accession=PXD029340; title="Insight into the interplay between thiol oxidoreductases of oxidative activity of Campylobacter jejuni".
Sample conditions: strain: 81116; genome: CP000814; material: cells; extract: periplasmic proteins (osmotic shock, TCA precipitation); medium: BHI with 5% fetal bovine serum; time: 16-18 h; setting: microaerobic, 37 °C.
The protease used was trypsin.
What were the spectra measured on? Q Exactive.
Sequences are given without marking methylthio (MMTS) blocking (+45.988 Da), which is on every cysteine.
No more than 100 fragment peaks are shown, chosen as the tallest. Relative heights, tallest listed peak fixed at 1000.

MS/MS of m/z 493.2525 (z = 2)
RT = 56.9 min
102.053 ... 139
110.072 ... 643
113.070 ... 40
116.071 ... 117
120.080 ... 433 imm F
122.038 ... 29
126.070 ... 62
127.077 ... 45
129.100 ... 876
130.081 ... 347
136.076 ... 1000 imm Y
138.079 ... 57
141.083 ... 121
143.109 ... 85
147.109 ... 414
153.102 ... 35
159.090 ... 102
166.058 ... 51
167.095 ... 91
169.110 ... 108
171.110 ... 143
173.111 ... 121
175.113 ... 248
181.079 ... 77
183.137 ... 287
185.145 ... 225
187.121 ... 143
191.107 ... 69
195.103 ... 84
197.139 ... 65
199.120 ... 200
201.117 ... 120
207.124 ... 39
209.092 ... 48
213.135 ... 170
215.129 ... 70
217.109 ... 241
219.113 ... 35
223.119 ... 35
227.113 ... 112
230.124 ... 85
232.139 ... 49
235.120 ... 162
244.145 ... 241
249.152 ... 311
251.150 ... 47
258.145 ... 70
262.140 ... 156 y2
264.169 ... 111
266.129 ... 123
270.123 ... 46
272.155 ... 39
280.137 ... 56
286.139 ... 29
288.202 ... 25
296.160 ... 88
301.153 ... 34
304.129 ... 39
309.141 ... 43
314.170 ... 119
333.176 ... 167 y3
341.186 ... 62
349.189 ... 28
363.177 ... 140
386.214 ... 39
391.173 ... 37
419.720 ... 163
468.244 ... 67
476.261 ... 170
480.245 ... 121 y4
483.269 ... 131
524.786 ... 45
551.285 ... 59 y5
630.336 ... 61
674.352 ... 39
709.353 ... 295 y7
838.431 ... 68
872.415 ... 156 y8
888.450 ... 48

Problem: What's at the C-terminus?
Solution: Lysine (K)

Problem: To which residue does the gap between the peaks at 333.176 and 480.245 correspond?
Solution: A residue mass of 147.068, that of phenylalanine (F), matches the observed gap of 147.069.

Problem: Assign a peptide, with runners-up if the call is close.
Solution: IYGTAFADK - confident, 99%